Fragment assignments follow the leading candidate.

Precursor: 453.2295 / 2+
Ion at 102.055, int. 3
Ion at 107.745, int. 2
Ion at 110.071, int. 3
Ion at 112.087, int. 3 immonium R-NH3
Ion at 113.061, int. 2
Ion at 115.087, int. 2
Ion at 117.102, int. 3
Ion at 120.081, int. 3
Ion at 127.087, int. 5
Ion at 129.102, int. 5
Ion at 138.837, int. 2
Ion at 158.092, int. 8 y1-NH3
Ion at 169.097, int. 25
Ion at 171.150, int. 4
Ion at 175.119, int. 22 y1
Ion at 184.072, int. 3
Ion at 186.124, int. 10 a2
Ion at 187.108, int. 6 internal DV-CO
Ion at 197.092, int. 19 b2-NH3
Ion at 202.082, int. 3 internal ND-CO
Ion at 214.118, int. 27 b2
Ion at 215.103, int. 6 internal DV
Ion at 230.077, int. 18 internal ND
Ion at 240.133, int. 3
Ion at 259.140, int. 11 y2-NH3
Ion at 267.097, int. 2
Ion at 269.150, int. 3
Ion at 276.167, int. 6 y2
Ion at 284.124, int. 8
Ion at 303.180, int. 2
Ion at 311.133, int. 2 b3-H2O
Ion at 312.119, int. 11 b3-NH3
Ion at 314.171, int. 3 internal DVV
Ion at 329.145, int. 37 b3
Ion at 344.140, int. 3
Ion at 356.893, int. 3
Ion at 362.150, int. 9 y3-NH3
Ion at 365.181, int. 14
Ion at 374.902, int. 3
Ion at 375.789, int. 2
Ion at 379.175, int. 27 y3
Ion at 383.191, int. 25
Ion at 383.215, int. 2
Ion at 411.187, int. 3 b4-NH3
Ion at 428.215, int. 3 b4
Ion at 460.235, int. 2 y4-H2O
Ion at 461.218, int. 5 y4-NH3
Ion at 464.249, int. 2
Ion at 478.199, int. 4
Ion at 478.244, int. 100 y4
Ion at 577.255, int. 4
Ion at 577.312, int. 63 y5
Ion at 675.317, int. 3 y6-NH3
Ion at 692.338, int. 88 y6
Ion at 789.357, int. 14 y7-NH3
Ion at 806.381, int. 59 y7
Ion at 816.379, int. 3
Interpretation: VNDVVCTR [almost certain, 99%]
PTMs: none
Explained intensity: 80%
Protein: Sodium/calcium exchanger regulatory protein 1 (C4N147)
Residues: 119-126
Observed mass: 904.444 Da
Order not fixed by the main ion series: none

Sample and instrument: Organisms in this study: Homo sapiens and Doryteuthis pealeii. Enzyme used for proteolysis: trypsin. Instrument: Orbitrap Exploris 480; fragmentation: HCD.